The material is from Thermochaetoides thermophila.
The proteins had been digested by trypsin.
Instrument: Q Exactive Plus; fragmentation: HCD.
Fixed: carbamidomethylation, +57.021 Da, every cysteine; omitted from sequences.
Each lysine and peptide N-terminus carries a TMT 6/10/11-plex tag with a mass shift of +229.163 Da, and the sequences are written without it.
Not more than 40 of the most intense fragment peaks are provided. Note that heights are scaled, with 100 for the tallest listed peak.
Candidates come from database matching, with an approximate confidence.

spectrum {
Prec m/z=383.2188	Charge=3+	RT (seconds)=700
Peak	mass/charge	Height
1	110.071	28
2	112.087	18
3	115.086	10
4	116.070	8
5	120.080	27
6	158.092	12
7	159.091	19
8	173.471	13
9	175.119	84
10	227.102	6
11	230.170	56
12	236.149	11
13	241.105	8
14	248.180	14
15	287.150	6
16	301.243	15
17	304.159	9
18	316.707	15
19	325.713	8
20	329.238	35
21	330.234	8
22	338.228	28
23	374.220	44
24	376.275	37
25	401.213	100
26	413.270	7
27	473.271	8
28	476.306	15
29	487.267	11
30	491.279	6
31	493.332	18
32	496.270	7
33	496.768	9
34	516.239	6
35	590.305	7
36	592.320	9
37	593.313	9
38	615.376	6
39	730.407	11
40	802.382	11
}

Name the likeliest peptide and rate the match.
VFRDPER
Certainty: firm

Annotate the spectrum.
112.087 -> imm. R-NH3; 120.080 -> imm. F; 158.092 -> y1-NH3; 175.119 -> y1; 227.102 -> int. PE; 230.170 -> whole tag; 301.243 -> a1; 304.159 -> y2; 316.707 -> b3^2; 329.238 -> b1; 374.220 -> b4^2; 401.213 -> y3; 476.306 -> b2; 487.267 -> b6^2; 516.239 -> y4; 615.376 -> b3-NH3; 730.407 -> b4-NH3; 802.382 -> y6-NH3